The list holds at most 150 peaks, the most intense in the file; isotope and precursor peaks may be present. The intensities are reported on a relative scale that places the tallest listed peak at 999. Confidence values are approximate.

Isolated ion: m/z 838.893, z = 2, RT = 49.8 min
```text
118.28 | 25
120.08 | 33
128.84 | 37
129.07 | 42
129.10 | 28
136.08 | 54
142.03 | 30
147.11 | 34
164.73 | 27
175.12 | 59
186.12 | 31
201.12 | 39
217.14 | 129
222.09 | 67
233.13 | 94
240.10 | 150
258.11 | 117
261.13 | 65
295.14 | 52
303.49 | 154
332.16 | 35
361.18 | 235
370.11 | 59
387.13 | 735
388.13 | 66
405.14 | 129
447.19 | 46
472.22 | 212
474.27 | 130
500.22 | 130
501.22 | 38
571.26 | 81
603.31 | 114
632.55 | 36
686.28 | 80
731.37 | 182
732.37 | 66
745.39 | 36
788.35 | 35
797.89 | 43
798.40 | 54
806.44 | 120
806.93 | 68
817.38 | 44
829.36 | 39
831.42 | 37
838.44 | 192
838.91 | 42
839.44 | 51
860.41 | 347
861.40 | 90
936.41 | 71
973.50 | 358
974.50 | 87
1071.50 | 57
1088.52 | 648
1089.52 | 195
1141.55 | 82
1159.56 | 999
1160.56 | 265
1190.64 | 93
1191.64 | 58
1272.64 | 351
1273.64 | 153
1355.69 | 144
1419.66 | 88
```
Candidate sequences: {"EQM(ox)IADLEQEIGER": "very strong"}
Molecular formula: C68H113N19O28S
Monoisotopic mass: 1675.7723 Da
Bond coverage: 11 of 13
Source protein: Flavin-containing monooxygenase (Fmo2, Q95V23)
Residues: 339-352
Neutral mass: 1675.771 Da
Order not shown by the fragments: E1-Q2, G12-E13
Identified fragments: 175.12 y1, 233.13 internal-M(ox)I-CO, 240.10 b2-H2O, 258.11 b2, 261.13 internal-M(ox)I, 332.16 internal-M(ox)IA, 361.18 y3, 387.13 b3-H2O, 388.13 b3-H2O+i, 405.14 b3, 447.19 internal-M(ox)IAD, 474.27 y4, 500.22 b4-H2O, 501.22 b4-H2O+i, 571.26 b5-H2O, 603.31 y5, 686.28 b6-H2O, 731.37 y6, 732.37 y6+i, 817.38 b7, 860.41 y7, 973.50 y8, 974.50 y8+i, 1071.50 y9-NH3, 1088.52 y9, 1089.52 y9+i, 1141.55 y10-H2O, 1159.56 y10, 1160.56 y10+i, 1272.64 y11, 1273.64 y11+i, 1355.69 y12-CH4SO

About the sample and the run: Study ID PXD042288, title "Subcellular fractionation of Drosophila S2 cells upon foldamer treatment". The sample under study is from Drosophila melanogaster. Sample details: material: cultured cells; medium: Schneider's Drosophila medium; time: 48 h. The protease here was trypsin. Spectra from Q Exactive HF, fragmentation method HCD.